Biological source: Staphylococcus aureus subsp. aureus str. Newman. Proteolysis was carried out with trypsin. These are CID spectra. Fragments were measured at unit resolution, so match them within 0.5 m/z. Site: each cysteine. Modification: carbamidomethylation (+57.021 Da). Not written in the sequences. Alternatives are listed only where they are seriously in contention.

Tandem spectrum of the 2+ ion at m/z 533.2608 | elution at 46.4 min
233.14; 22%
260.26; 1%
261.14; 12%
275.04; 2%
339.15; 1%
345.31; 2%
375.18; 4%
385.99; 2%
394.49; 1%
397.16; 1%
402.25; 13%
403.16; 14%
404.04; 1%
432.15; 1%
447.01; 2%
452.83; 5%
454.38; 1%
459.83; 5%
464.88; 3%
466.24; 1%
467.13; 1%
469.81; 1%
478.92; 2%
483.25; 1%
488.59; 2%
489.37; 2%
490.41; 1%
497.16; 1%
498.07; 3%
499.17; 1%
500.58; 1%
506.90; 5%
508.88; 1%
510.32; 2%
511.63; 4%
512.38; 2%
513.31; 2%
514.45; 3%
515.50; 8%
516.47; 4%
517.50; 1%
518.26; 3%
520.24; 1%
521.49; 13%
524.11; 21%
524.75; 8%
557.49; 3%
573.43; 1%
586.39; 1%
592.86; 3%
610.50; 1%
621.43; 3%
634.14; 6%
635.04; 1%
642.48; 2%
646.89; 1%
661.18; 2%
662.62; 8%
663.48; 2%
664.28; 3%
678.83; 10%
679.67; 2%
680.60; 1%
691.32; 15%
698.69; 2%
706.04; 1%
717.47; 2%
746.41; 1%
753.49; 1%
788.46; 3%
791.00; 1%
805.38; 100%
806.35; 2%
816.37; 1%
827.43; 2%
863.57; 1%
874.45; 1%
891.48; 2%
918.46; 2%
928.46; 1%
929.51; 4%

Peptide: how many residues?
Peptide length = 9 residues.

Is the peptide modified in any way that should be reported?
The answer is no.

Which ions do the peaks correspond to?
345.31 y3 +GIR
402.25 y4 +G
691.32 y6 +CE
805.38 y7 +N
403.16 y7^2
459.83 y8^2 +I
261.14 b2 +FI
375.18 b3 +N
664.28 b5 +CE
891.48 b8 +GGI
513.31 y5-18
518.26 b4-17
233.14 a2
524.11 precursor-18^2
806.35 y7+i

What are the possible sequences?
FINCEGGIR (confidence 99%)

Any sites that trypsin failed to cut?
It has none.